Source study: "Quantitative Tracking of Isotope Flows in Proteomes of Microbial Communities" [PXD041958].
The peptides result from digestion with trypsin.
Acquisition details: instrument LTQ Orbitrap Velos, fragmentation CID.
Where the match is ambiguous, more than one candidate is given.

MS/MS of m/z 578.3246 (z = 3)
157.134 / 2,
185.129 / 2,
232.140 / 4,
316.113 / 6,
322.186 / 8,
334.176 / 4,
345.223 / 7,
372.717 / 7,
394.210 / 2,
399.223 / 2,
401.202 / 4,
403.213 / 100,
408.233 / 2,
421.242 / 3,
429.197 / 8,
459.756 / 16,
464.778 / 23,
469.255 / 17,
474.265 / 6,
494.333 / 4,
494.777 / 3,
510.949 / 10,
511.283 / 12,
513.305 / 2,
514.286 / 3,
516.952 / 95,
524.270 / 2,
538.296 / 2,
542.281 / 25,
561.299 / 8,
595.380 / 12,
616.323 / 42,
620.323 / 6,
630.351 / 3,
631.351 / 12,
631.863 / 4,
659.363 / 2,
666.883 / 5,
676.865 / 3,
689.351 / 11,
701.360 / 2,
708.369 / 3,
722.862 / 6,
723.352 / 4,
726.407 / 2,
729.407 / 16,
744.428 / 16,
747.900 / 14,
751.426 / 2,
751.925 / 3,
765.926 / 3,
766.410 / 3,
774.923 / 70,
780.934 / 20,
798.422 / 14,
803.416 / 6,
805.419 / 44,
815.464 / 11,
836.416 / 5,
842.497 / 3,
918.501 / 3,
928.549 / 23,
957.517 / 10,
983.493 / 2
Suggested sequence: AIPVLTGYLPFSELGR
Estimated probability: 99%
Modified residues: none; Formula: C82H129N19O22; Calculated monoisotopic mass: 1731.9560 Da; Bonds covered: 11 of 15; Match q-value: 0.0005; Observed mass: 1731.952 Da; Stretches of unproven order: A1-I2, P3-V4, G7-Y8, G15-R16
Fragment assignments: 232.140 -> y2, 345.223 -> y3, 474.265 -> y4, 561.299 -> y5, 708.369 -> y6, 805.419 -> y7, 403.213 -> y7²⁺, 918.501 -> y8, 459.756 -> y8²⁺, 620.323 -> y11²⁺, 676.865 -> y12²⁺, 774.923 -> y14²⁺, 516.952 -> y14³⁺, 185.129 -> b2, 494.333 -> b5, 595.380 -> b6, 815.464 -> b8, 928.549 -> b9, 394.210 -> y7-H2O²⁺, 765.926 -> y14-H2O²⁺, 766.410 -> y14-NH3²⁺, 157.134 -> a2, 334.176 -> internal-GYL